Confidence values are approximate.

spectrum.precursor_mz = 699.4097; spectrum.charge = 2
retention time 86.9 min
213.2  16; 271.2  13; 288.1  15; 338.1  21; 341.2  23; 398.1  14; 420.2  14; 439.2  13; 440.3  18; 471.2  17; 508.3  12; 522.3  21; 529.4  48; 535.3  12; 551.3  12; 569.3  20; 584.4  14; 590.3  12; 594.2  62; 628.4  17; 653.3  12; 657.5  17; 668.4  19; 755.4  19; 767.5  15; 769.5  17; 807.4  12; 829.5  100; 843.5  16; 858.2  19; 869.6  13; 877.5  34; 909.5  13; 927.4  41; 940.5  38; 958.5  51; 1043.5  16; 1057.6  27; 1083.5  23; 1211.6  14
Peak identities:
y8 829.5
y9 958.5
y10 1057.6
y10 2+ 529.4
b2 213.2
b3 341.2
b4 440.3
b5 569.3
b5-H2O 551.3
Candidates: {"VLQVEPVQATSVK": "good, 90%"}
Modifications: none | Formula: C62H108N16O20 | Theoretical neutral mass: 1396.7926 Da | Precursor error: +8.8 ppm | Explained intensity: 35% | Cleavages seen: 4 of 12 | Order not fixed by the main ion series: V1-L2, P6-K13

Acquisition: This sample is of Leishmania donovani origin. Mid-log promastigotes lysed in SDS/urea buffer; S-Trap trypsin digestion or short-run SDS-PAGE in-gel digestion with trypsin or chymotrypsin; C18 desalting; nanoLC (180 min gradient, C18) on LTQ-Orbitrap Velos Pro, top-20 DDA with dynamic exclusion. Sample conditions: strain: HU3; material: promastigote cells; time: mid-logarithmic growth phase; medium: RPMI with 10% fetal bovine serum and hemin. Protein cleavage by trypsin. What were the spectra measured on? LTQ Orbitrap Velos. Fragment tolerance: 0.5 m/z.